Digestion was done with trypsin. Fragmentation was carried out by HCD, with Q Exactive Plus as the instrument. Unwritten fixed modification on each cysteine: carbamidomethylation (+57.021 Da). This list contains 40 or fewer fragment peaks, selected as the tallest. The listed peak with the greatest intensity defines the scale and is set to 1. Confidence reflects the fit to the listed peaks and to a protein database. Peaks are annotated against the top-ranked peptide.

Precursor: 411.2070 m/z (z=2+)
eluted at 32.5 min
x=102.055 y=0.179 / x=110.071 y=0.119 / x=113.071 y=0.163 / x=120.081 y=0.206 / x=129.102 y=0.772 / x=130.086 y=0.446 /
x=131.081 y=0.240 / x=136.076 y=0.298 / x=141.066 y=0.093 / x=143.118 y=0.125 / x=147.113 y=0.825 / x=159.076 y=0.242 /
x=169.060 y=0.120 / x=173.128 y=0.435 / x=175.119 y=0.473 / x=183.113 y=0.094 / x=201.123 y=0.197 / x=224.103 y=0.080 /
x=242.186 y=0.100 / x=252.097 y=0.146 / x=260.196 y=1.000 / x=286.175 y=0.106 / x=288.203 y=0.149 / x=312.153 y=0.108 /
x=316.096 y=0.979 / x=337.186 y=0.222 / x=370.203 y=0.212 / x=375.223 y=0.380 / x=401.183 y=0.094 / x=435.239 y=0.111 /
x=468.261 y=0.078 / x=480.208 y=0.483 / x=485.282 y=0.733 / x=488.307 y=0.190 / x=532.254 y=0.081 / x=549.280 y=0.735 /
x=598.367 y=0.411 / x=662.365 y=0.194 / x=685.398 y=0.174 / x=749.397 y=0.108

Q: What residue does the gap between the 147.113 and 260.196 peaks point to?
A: The observed gap, 113.083, agrees with the residue mass of leucine or isoleucine (L/I), 113.084.

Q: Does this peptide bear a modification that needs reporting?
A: Yes. Modification list: oxidation on M3.

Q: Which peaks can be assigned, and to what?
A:
102.055: a1
129.102: y1-H2O
130.086: y1-NH3
147.113: y1
159.076: a2
169.060: b2-H2O
242.186: y2-H2O
260.196: y2
316.096: b3-H2O
375.223: y3
488.307: y4

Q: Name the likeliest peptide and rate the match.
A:
1. EGM(ox)IDIK [99%]

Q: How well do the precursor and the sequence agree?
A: Compared with the calculated m/z (411.2073), the error amounts to -0.7 ppm.